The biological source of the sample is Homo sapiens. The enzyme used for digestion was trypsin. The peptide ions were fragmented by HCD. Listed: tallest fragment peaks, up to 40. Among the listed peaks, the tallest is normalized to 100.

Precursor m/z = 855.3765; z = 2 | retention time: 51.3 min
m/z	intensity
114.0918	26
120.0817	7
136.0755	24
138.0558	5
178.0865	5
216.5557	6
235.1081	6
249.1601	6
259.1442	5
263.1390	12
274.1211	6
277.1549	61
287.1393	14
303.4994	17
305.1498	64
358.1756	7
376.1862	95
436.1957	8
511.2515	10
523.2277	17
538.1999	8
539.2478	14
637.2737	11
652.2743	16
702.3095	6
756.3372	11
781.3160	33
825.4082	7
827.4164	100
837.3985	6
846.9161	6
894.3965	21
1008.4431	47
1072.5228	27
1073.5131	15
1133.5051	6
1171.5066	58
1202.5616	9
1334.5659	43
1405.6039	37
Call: (+42.01)-VYAYYNLEESC(+57.02)TR (85%)
Elemental formula: C75H108N18O26S
Monoisotopic mass: 1708.7403 Da
Precursor error: -1.1 ppm
Share of listed intensity explained: 69%
Bond coverage: 9 of 12
Protein: Complement C3 (C3, P01024)
Protein positions: 1479-1491
Species: Homo sapiens
Annotation:
114.0918  a1
136.0755  immonium Y
235.1081  int YA
259.1442  y2-17
277.1549  a2
287.1393  b2-18
305.1498  b2
358.1756  b3-18
376.1862  b3
436.1957  y3
511.2515  a4
523.2277  y4
539.2478  b4
652.2743  y5
702.3095  b5
781.3160  y6
894.3965  y7
1008.4431  y8
1171.5066  y9
1334.5659  y10
1405.6039  y11